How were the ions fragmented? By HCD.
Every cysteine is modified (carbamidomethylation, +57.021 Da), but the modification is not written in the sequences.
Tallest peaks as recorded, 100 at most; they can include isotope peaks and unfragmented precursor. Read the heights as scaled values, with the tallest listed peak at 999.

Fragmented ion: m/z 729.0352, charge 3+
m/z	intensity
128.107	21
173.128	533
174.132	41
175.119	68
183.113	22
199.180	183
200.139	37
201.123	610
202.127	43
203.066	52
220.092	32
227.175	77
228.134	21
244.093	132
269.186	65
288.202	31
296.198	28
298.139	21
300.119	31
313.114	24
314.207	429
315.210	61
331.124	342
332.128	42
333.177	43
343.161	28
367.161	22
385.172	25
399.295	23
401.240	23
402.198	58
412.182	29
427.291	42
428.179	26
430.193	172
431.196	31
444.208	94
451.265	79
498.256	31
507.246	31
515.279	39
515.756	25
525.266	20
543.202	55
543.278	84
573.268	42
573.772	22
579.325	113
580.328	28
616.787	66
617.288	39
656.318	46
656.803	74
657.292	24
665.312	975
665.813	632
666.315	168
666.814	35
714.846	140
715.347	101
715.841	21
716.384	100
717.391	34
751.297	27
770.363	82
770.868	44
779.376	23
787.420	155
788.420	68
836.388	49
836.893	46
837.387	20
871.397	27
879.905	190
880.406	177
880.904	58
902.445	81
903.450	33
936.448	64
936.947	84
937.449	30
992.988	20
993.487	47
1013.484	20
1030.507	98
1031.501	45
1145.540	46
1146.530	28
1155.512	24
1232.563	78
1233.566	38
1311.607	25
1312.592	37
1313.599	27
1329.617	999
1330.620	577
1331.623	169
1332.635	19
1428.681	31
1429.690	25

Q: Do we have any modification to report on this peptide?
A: Negative.

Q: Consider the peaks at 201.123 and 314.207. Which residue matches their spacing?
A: The spacing of 113.084 matches leucine or isoleucine (L/I), whose residue mass is 113.084.

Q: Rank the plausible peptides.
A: SIIISDQVPSDQDAHQYLR, 99%

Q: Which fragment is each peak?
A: {"173.128": "a2", "174.132": "a2 isotope", "175.119": "y1", "183.113": "b2-H2O", "199.180": "int II-CO", "200.139": "int QV-CO", "201.123": "b2", "202.127": "b2 isotope", "203.066": "int SD", "227.175": "int II", "228.134": "int QV", "244.093": "int DQ", "288.202": "y2", "296.198": "b3-H2O", "300.119": "int PSD", "313.114": "int SDQ-H2O", "314.207": "b3", "315.210": "b3 isotope", "331.124": "int SDQ", "332.128": "int SDQ isotope", "343.161": "int DQV", "399.295": "a4", "427.291": "b4", "428.179": "int PSDQ", "430.193": "int SDQV", "431.196": "int SDQV isotope", "444.208": "int ISDQ", "451.265": "y3", "507.246": "y8-NH3^2", "515.756": "y8^2", "543.202": "int PSDQD", "573.268": "y9^2", "573.772": "y9^2 isotope", "579.325": "y4", "580.328": "y4 isotope", "616.787": "y10^2", "617.288": "y10^2 isotope", "656.803": "y11-NH3^2", "665.312": "y11^2", "665.813": "y11^2 isotope", "666.315": "y11^2 2nd isotope", "666.814": "y11^2 3rd isotope", "714.846": "y12^2", "715.347": "y12^2 isotope", "716.384": "y5", "717.391": "y5 isotope", "770.363": "y13-NH3^2", "770.868": "y13-NH3^2 isotope", "787.420": "y6", "788.420": "y6 isotope", "836.388": "y14^2", "836.893": "y14^2 isotope", "837.387": "y14^2 2nd isotope", "871.397": "y15-NH3^2", "879.905": "y15^2", "880.406": "y15^2 isotope", "880.904": "y15^2 2nd isotope", "902.445": "y7", "903.450": "y7 isotope", "936.448": "y16^2", "936.947": "y16^2 isotope", "937.449": "y16^2 2nd isotope", "992.988": "y17^2", "1013.484": "y8-NH3", "1030.507": "y8", "1145.540": "y9", "1232.563": "y10", "1233.566": "y10 isotope", "1311.607": "y11-H2O", "1312.592": "y11-NH3", "1313.599": "y11-NH3 isotope", "1329.617": "y11", "1330.620": "y11 isotope", "1331.623": "y11 2nd isotope", "1332.635": "y11 3rd isotope", "1428.681": "y12", "1429.690": "y12 isotope"}